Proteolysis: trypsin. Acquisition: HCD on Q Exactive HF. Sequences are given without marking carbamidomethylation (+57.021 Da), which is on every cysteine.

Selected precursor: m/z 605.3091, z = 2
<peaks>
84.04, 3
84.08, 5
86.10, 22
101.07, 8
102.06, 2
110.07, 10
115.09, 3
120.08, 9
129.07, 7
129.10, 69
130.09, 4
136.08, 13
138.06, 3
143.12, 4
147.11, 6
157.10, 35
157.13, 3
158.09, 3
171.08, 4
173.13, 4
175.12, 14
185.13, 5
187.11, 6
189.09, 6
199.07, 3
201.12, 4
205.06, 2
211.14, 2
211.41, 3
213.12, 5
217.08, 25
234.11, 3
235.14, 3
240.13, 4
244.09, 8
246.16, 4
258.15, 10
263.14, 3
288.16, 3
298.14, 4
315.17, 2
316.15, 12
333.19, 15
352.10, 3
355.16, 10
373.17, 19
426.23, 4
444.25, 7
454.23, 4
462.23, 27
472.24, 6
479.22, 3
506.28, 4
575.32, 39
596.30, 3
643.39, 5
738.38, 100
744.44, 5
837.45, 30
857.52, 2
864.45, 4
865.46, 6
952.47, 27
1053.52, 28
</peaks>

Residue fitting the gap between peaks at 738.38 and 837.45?
A gap of 99.07 fits valine (V), residue mass 99.07.

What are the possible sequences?
  GVTDVYIESAR - 99%

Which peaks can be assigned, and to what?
{"175.12": "y1 +R", "246.16": "y2 +A", "333.19": "y3 +S", "462.23": "y4 +E", "575.32": "y5 +I", "738.38": "y6 +Y", "837.45": "y7 +V", "952.47": "y8 +D", "1053.52": "y9 +T", "157.10": "b2 +GV", "258.15": "b3 +T", "373.17": "b4 +D", "472.24": "b5 +V", "158.09": "y1-17", "240.13": "b3-18", "355.16": "b4-18", "454.23": "b5-18", "129.10": "a2", "444.25": "a5", "596.30": "p-18^2", "173.13": "int VT-28", "189.09": "int TD-28", "199.07": "int TD-18", "201.12": "int VT", "217.08": "int TD", "235.14": "int VY-28", "263.14": "int VY", "298.14": "int VTD-18", "316.15": "int VTD", "479.22": "int TDVY", "84.04": "immonium E-18", "86.10": "immonium L/I", "102.06": "immonium E", "136.08": "immonium Y"}